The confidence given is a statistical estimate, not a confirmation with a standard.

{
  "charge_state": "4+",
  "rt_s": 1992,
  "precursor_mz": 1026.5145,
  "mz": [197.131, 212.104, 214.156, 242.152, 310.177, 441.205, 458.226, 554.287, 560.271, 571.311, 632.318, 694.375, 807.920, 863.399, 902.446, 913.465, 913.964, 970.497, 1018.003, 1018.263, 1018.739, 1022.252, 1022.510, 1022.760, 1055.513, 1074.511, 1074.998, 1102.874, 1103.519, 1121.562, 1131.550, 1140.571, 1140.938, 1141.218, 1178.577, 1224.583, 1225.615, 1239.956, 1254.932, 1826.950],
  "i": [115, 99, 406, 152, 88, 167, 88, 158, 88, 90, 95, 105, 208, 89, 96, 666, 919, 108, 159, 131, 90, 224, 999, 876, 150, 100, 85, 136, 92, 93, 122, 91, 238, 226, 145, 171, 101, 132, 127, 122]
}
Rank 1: QITDLLDAAGMKYHVYDETIPNPTDENVHKGVEVYK
Probability: 60%
Fragment assignments:
* 310.18 = y2
* 694.38 = y6
* 807.92 = y14^2+
* 913.47 = y16^2+
* 242.15 = b2
* 458.23 = b4
* 571.31 = b5
* 441.21 = b4-17
* 554.29 = b5-17
* 1074.51 = b19-17^2+
* 214.16 = a2
* 1022.25 = precursor-17^4+
* 560.27 = int MKYH
* 913.96 = y16^2+ isotope
* 1022.51 = precursor-17^4+ isotope
* 1022.76 = precursor-17^4+ 2nd isotope

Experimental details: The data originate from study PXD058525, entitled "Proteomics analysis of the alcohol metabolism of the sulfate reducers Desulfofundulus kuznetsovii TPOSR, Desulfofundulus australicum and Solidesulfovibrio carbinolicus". The sample: material: cells; genotype: wild type; treatment: electron donor: methanol; dose: 20 mM; medium: sulfate basal medium with cobalt and vitamin B12; time: mid-exponential phase. Digestion: trypsin. Instrument = Orbitrap Exploris 480; fragmentation = HCD.